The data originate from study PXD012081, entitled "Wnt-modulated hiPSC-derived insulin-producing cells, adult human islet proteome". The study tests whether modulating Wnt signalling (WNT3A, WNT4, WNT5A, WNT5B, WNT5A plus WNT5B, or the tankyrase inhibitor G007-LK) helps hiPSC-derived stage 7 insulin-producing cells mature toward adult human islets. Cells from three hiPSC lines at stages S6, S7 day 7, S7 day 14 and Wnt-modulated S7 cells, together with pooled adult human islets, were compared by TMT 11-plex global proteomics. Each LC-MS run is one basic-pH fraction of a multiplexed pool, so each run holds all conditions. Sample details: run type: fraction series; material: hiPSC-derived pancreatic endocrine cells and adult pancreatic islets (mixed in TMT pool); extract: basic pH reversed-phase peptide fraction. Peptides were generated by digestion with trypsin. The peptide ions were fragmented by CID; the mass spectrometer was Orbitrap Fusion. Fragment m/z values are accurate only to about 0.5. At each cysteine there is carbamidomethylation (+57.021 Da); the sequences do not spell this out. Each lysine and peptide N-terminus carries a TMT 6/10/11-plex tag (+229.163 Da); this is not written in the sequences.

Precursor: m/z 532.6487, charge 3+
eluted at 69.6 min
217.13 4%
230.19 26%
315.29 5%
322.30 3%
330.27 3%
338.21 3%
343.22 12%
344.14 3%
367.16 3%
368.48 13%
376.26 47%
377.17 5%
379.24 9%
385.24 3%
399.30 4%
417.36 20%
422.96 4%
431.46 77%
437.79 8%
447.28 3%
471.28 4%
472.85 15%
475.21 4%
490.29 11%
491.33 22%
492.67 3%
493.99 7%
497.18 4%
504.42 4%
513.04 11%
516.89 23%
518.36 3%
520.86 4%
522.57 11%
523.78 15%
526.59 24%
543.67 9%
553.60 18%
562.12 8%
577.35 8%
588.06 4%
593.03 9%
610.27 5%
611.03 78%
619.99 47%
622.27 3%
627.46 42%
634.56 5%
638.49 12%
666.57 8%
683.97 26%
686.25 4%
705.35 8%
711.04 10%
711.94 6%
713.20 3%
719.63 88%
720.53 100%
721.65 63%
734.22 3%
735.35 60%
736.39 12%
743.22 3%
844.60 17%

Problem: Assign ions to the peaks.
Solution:
  376.26 y1
  491.33 y2
  638.49 y3
  735.35 y4
  368.48 y4(2+)
  627.46 y8(2+)
  343.22 b1
  490.29 b2
  577.35 b3
  705.35 b4
  431.46 b5(2+)
  611.03 b8(2+)
  315.29 a1
  553.60 b7(2+) or y7(2+)
  526.59 p-18(3+)
  377.17 y1 13C
  736.39 y4 13C

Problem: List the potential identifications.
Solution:
#1 IFSQRPFDK, 99%

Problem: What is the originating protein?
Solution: CCAAT/enhancer-binding protein zeta (CEBPZ, Q03701), residues 306 to 314.

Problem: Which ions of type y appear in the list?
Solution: y1, y2, y3, y4 and y8.

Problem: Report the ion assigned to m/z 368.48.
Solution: m/z 368.48 is identified as y4(2+), representing the last 4 residues (PFDK), charge 2+.

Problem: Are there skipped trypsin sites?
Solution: None.